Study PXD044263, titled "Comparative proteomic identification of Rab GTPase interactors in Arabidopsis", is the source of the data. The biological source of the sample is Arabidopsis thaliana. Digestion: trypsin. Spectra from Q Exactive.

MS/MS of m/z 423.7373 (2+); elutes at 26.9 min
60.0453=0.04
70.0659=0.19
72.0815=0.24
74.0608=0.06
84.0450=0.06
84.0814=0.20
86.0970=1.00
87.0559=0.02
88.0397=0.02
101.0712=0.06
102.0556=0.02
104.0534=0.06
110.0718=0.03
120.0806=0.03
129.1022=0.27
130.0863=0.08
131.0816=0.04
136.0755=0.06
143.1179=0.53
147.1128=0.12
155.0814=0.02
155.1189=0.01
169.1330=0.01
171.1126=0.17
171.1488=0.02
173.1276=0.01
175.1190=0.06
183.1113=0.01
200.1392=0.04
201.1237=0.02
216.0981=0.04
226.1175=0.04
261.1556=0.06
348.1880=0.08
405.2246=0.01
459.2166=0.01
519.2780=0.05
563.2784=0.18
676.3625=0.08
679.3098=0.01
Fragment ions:
y1 +K 147.11
y2 +N 261.16
y3 +S 348.19
y5 +SQ 563.28
y6 +L 676.36
b2 +GL 171.11
y1-H2O 129.10
y1-NH3 130.09
y4-NH3 459.22
a2 143.12
internal LS-CO 173.13
internal LS-H2O 183.11
internal LS 201.12
internal SQ 216.10
Imm-S 60.05
Imm-Q-NH3 84.05
Imm-K-NH3 84.08
Imm-L/I 86.10
Imm-N 87.06
Imm-Q 101.07
Top hit: GLLSQSNK (0.98)
Chemical formula: C35H63N11O13 | Calculated monoisotopic mass: 845.4607 Da | Error: -0.7 ppm | Explained intensity: 75% | Backbone bonds with an ion: 5 of 7 | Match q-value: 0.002 | Neutral mass: 845.460 Da